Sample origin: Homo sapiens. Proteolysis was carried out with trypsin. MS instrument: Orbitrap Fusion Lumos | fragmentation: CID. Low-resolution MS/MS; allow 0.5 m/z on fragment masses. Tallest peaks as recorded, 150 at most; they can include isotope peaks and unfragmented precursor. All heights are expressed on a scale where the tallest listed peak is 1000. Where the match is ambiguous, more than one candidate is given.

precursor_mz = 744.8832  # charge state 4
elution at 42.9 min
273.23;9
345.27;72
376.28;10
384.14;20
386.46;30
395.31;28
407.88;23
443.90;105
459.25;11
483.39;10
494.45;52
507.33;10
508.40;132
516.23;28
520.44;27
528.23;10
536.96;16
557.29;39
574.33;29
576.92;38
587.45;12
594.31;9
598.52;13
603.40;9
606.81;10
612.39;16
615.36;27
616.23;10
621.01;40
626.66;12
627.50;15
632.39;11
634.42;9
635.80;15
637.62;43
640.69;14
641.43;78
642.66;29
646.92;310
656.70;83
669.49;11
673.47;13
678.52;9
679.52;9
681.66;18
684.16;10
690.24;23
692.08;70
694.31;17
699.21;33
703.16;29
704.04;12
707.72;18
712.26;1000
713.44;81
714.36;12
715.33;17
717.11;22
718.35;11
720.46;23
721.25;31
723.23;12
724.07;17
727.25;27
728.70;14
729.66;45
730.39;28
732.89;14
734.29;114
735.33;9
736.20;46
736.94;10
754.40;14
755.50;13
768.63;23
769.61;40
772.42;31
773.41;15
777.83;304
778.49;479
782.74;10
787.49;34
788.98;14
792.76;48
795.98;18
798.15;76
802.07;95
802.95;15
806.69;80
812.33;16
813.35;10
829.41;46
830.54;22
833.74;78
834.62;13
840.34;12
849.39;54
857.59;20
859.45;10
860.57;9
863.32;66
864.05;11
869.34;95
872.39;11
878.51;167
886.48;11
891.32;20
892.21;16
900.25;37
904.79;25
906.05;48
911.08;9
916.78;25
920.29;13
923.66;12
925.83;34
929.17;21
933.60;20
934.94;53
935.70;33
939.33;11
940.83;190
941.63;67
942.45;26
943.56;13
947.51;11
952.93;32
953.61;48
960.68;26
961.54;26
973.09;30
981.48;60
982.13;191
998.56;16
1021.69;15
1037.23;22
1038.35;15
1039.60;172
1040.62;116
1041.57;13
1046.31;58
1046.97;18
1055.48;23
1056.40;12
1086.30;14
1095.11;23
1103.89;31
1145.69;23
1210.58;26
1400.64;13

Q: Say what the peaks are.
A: {"574.33": "y5", "772.42": "y7", "829.41": "y8", "1039.60": "y10", "712.26": "y14^2", "981.48": "y21^2", "878.51": "y28^3", "345.27": "b1", "516.23": "b4", "615.36": "b5", "443.90": "b7^2", "508.40": "b8^2", "656.70": "b12^2", "720.46": "b14^2", "777.83": "b15^2", "806.69": "b16^2", "646.92": "b19^3", "802.07": "b24^3", "557.29": "y5-17", "1055.48": "b9-17", "869.34": "y18^2 or b7-17", "616.23": "b5+i", "773.41": "y7+i", "830.54": "y8+i", "1040.62": "y10+i", "1056.40": "b9-17+i"}

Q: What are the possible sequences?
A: (+229.16)-DGGGVRDEGPAAAGDGLGRPLGPTPSQSR, probability 0.99

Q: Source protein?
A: Solute carrier family 12 member 2 (SLC12A2, P55011), residues 52 to 80.

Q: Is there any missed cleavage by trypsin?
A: Cleavage did not occur after R6; the total is 1.

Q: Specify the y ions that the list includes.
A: y5, y7, y8, y10, y14, y21 and y28.

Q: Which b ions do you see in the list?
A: b1, b4, b5, b7, b8, b12, b14, b15, b16, b19 and b24.